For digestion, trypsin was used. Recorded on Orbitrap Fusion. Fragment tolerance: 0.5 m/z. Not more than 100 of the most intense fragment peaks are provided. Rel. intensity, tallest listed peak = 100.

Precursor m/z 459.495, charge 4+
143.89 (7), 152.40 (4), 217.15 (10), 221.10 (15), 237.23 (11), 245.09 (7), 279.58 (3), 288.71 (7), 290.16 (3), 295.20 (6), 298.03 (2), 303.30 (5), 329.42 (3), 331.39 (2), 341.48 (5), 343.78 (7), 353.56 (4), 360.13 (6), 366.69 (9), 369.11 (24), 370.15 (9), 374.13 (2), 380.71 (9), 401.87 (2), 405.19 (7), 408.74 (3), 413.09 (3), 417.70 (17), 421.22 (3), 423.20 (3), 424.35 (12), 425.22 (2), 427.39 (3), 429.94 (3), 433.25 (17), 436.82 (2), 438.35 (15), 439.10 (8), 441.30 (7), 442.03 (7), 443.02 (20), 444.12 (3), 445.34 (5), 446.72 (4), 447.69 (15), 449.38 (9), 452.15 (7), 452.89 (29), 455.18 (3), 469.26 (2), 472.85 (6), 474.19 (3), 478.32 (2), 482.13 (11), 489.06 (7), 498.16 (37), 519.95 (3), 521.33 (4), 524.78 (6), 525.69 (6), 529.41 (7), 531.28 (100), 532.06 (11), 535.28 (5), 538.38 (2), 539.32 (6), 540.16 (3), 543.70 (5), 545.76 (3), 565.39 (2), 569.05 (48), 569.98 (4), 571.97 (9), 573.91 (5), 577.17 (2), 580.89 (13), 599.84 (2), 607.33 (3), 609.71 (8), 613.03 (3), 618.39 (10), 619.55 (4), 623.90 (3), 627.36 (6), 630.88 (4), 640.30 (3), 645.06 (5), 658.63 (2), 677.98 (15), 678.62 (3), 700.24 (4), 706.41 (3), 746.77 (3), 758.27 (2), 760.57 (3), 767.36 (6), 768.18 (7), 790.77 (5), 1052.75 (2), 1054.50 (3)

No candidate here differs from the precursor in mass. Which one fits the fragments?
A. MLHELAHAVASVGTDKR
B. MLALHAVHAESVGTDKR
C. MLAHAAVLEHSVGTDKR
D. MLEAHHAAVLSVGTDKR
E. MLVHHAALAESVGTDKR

E

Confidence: 0.99
Explained peaks:
217.15 a2
245.09 b2
303.30 y2
380.71 b7 2+
482.13 y9 2+
498.16 y14 3+
531.28 y15 3+
569.05 y16 3+
571.97 b11-H2O 2+
580.89 b11 2+
618.39 b5
619.55 b5 iso1
677.98 y13 2+